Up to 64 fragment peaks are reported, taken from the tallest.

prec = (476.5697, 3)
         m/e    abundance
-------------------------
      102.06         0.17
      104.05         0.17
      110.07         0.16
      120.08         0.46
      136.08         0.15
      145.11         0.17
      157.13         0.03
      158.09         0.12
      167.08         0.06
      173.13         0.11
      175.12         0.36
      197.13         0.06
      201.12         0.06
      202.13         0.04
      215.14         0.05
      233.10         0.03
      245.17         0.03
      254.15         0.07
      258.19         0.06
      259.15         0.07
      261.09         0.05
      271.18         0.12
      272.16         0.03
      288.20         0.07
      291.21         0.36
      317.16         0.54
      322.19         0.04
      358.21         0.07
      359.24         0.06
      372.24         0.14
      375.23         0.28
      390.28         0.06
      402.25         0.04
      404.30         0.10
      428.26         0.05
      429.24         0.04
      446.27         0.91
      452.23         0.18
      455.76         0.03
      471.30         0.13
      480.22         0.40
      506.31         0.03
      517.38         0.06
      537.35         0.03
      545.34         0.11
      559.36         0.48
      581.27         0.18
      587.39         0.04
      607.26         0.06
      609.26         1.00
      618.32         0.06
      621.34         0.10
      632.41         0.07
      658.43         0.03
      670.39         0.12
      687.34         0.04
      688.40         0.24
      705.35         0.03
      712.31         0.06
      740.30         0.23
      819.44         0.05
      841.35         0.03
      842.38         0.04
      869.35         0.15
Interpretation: [+144.1021]-GDYEMEIASLR, very strong, 99%
Molecular formula: C58[13C]3H98N15[15N]O21S; Monoisotopic mass: 1426.6884 Da; Intensity explained: 72%; Source protein: Coiled-coil domain-containing protein 136 (Ccdc136, Q3TVA9); Residues the ladder does not order: none
Annotated peaks: {"imm E": 102.06, "imm M": 104.05, "imm Y": 136.08, "whole tag": 145.11, "y1-NH3": 158.09, "internal SL-CO": 173.13, "y1": 175.12, "internal SL": 201.12, "b1": 202.13, "internal EM-CO": 233.10, "internal IAS-H2O": 254.15, "internal EM": 261.09, "y2-NH3": 271.18, "internal IAS": 272.16, "y2": 288.20, "b2": 317.16, "y3-NH3": 358.21, "y3": 375.23, "y4-H2O": 428.26, "y4-NH3": 429.24, "y4": 446.27, "a3": 452.23, "b3": 480.22, "y5": 559.36, "a4": 581.27, "b4": 609.26, "y6-H2O": 670.39, "y6": 688.40, "a5": 712.31, "b5": 740.30, "y7": 819.44, "a6": 841.35, "b6": 869.35}

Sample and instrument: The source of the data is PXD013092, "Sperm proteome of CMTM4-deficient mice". The sample is from Mus musculus. Experimental condition: material: sperm; itraq mix: Cmtm4 knockout and wild type. Enzyme used for proteolysis: trypsin. Data were collected on Q Exactive.